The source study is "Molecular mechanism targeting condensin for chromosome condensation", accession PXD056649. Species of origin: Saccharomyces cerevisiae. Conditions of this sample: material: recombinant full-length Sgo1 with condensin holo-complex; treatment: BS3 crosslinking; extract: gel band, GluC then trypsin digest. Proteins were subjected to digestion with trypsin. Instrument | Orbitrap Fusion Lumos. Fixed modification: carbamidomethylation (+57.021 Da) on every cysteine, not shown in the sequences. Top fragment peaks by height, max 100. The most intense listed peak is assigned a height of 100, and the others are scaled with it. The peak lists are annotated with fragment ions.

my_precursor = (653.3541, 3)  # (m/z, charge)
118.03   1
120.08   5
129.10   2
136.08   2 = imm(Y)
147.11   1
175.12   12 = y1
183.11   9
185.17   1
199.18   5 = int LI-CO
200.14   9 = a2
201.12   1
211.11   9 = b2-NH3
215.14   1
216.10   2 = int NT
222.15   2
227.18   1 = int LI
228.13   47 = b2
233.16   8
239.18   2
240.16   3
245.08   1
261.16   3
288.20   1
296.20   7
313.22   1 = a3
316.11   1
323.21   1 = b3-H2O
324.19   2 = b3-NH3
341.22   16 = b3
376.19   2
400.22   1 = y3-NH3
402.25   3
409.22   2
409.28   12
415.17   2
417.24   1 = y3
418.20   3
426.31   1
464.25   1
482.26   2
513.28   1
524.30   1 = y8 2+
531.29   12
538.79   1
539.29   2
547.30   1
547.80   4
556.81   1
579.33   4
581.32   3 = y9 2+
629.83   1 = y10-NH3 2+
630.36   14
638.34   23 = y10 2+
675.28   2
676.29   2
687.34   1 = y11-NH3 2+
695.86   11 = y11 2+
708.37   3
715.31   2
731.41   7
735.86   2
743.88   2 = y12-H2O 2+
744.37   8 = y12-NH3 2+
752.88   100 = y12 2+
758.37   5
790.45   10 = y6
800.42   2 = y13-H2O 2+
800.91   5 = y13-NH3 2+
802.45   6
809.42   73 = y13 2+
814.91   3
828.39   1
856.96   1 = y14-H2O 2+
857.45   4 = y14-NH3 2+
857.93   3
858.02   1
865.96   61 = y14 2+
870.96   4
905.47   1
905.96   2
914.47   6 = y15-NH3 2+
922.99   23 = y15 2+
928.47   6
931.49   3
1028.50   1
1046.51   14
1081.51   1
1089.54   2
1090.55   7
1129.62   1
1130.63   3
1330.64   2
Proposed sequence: LNLINDNNTRPYILER
Assignment confidence: 0.99
Modified residues: none | Molecular formula: C85H140N26O27 | Calculated mass: 1957.0381 Da | Precursor error: +1.2 ppm | Explained intensity: 69% | Cleavages seen: 11 of 15 | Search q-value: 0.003 | Species: Saccharomyces cerevisiae | Precursor neutral mass: 1957.040 Da | Termini: one end was not made by the enzyme | Residues whose order the peaks leave open: T9-R10, P11-I13, L14-E15